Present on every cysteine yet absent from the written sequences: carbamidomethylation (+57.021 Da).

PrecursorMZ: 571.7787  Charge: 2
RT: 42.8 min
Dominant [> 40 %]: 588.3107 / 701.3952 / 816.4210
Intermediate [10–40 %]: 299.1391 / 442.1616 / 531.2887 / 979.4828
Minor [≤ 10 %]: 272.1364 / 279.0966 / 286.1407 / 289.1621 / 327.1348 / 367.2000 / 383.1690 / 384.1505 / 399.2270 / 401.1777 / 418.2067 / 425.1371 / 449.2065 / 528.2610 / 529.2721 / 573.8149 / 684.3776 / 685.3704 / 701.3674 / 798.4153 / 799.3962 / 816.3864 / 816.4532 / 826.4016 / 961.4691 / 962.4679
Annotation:
272.1364 y2-NH3
279.0966 internal YD
286.1407 internal DLG
289.1621 y2
299.1391 a2
327.1348 b2
399.2270 internal DLGL
401.1777 y3-NH3
418.2067 y3
442.1616 b3
449.2065 internal YDLG
531.2887 y4
588.3107 y5
701.3952 y6
798.4153 y7-H2O
799.3962 y7-NH3
816.4210 y7
961.4691 y8-H2O
962.4679 y8-NH3
979.4828 y8
Sequence: YYDLGLENR
Conf.: 99%
Close rivals: nothing close
Modified residues: none; Calculated mass: 1141.5404 Da; Intensity explained: 94%

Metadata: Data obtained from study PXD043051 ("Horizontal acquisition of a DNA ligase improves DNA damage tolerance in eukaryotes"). The sample was sourced from Adineta vaga. The sample: material: whole animal soluble protein extract. Digestion: trypsin. Run on timsTOF Pro.